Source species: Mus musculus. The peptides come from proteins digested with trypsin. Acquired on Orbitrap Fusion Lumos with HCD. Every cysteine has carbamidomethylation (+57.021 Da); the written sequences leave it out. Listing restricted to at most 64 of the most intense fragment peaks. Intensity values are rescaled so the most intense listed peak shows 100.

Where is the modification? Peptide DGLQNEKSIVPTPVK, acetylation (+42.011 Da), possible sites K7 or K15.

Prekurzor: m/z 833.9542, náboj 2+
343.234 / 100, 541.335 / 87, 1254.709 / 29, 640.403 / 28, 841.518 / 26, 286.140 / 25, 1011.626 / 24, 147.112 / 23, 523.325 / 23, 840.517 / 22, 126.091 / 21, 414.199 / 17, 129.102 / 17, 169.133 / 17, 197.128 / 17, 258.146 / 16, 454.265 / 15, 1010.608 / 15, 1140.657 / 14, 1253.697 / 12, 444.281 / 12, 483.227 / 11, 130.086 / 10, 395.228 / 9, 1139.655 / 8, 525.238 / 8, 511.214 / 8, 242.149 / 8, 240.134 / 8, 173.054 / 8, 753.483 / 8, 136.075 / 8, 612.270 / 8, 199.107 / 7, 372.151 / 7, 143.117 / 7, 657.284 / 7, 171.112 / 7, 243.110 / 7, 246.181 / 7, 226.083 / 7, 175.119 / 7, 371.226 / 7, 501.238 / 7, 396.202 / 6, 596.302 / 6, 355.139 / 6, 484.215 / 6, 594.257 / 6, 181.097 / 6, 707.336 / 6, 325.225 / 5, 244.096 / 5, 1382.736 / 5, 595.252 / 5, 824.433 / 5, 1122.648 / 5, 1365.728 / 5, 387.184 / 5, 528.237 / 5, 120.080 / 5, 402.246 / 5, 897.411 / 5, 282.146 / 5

K7, not K15, is consistent with y3 at 343.234, y5 at 541.335 and y6 at 640.403. It is on K7, making the peptide DGLQNEK(ac)SIVPTPVK.

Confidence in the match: 0.90
Annotation:
126.091 → immonium K(ac)-NH3
129.102 → y1-H2O
130.086 → y1-NH3
143.117 → immonium K(ac)
147.112 → y1
169.133 → int(VP-CO)
171.112 → int(GL)
173.054 → b2
181.097 → int(PT-H2O)
197.128 → int(VP)
199.107 → int(PT)
242.149 → int(LQ)
243.110 → int(QN)
246.181 → y2
258.146 → a3
286.140 → b3
325.225 → y3-H2O
343.234 → y3
371.226 → int(K(ac)SI)
372.151 → int(QNE)
387.184 → int(EK(ac)S)
395.228 → int(VPTP)
414.199 → b4
444.281 → y4
511.214 → b5-NH3
523.325 → y5-H2O
528.237 → b5
541.335 → y5
640.403 → y6
657.284 → b6
753.483 → y7
840.517 → y8
1010.608 → y9
1122.648 → y10-NH3
1139.655 → y10
1253.697 → y11